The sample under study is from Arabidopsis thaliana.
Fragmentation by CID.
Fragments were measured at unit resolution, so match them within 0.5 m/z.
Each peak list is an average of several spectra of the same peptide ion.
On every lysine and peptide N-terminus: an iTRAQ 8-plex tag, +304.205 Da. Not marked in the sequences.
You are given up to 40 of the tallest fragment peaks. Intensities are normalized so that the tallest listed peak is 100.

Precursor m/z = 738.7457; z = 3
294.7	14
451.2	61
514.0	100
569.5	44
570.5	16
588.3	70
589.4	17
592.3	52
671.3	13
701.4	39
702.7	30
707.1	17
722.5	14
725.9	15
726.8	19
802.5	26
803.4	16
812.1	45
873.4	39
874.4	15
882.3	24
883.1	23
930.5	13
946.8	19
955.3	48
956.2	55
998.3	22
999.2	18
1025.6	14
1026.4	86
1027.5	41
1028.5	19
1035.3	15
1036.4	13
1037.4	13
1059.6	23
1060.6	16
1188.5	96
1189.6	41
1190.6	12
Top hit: SAEPLAGEEPEVLHK, 99%
PTMs: only the fixed ones | Calculated monoisotopic mass: 2213.2153 Da | Matched intensity: 68% | Backbone bonds with an ion: 9 of 14 | Source protein: Probable glutamyl endopeptidase, chloroplastic (GEP, Q8VZF3) | Residues: 452-466 | Organism: Arabidopsis thaliana
Fragment ions: {"451.2": "y1", "588.3": "y2", "294.7": "y2++", "701.4": "y3", "1026.4": "y6", "514.0": "y6++", "707.1": "y10++", "812.1": "y12++", "592.3": "b3", "802.5": "b5", "873.4": "b6", "930.5": "b7", "1059.6": "b8", "1188.5": "b9", "882.3": "b14++", "671.3": "y9++ or b4-H2O", "589.4": "y2 isotope", "803.4": "b5 isotope", "874.4": "b6 isotope", "1027.5": "y6 isotope", "1060.6": "b8 isotope", "1189.6": "b9 isotope"}